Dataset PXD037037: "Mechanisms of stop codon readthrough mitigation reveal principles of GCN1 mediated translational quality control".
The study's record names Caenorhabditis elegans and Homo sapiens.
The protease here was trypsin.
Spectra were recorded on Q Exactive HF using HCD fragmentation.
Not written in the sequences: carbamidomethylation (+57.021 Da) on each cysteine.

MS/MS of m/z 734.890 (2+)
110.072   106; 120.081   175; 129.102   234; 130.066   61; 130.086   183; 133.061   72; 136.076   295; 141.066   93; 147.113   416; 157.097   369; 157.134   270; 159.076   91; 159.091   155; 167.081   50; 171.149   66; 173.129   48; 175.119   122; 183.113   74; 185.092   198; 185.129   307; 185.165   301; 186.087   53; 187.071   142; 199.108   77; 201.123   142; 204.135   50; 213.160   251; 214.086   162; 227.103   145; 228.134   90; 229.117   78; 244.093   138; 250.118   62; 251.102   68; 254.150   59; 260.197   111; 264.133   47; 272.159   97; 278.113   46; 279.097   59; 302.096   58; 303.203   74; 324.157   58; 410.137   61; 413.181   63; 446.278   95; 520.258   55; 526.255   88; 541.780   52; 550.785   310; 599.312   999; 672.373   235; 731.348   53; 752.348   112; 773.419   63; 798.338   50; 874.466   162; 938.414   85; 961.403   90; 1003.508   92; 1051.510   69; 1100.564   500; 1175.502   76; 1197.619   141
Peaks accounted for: 147.11 y1 | 260.20 y2 | 446.28 y3 | 672.37 y5 | 773.42 y6 | 874.47 y7 | 1003.51 y8 | 1100.56 y9 | 550.79 y9(2+) | 1197.62 y10 | 599.31 y10(2+) | 185.13 b2 | 272.16 b3 | 129.10 y1-H2O | 130.09 y1-NH3 | 541.78 y9-H2O(2+) | 254.15 b3-H2O | 157.13 a2 | 157.10 int. SP-CO | 167.08 int. SP-H2O | 173.13 int. LS-CO | 183.11 int. LS-H2O | 185.09 int. SP | 199.11 int. TP | 201.12 int. LS | 227.10 int. PE | 324.16 int. PPE | 413.18 int. PEW | 526.26 int. PPETT | 159.09 imm(W)
Assignment: ALSPPETTPEWIK - 99%
Explained intensity: 63%; Backbone bonds with an ion: 10 of 12; Protein match: Sodium/potassium-transporting ATPase subunit alpha (eat-6, Q27461); Residues: 57-69; Protein's organism: Caenorhabditis elegans; Observed mass: 1467.765 Da; Peptide ends: one end was not made by the enzyme